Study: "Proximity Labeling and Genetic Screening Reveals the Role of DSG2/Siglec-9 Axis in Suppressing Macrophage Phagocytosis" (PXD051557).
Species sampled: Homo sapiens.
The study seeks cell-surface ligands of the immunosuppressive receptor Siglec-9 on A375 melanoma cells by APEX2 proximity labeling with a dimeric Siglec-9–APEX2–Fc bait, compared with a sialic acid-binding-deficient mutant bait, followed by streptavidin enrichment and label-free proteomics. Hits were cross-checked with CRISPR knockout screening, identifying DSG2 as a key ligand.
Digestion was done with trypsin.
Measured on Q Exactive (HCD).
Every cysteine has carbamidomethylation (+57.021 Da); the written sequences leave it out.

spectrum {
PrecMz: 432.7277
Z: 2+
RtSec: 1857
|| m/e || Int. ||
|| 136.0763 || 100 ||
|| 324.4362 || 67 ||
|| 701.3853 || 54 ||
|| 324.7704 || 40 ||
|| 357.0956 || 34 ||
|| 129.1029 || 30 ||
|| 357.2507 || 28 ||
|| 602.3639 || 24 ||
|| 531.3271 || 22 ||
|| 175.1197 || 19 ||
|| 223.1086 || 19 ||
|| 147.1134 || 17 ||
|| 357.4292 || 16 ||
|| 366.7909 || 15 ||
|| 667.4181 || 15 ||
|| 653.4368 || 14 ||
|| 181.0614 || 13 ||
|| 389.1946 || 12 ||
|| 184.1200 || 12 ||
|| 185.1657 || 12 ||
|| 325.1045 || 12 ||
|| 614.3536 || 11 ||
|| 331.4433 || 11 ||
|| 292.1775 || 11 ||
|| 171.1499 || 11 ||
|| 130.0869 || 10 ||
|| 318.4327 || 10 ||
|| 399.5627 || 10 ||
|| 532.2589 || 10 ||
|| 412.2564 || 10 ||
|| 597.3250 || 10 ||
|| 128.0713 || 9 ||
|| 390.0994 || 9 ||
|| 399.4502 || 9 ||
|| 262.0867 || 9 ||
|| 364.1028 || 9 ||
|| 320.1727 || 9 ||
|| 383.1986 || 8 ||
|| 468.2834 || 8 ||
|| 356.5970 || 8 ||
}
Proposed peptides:
1. YSQEPIK: very high
Modified residues: none
Mass error: +2.3 ppm
Explained intensity: 38%
Backbone bonds with an ion: 4 of 6
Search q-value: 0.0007
Source protein: U3 small nucleolar RNA-associated protein 15 homolog (UTP15, Q8TED0)
Protein positions: 68-74
Precursor neutral mass: 863.441 Da
Explained peaks: 129.1029 = y1-H2O, 130.0869 = y1-NH3, 136.0763 = imm Y, 147.1134 = y1, 223.1086 = a2, 357.2507 = y3, 468.2834 = y4-H2O, 597.3250 = y5-NH3, 614.3536 = y5, 701.3853 = y6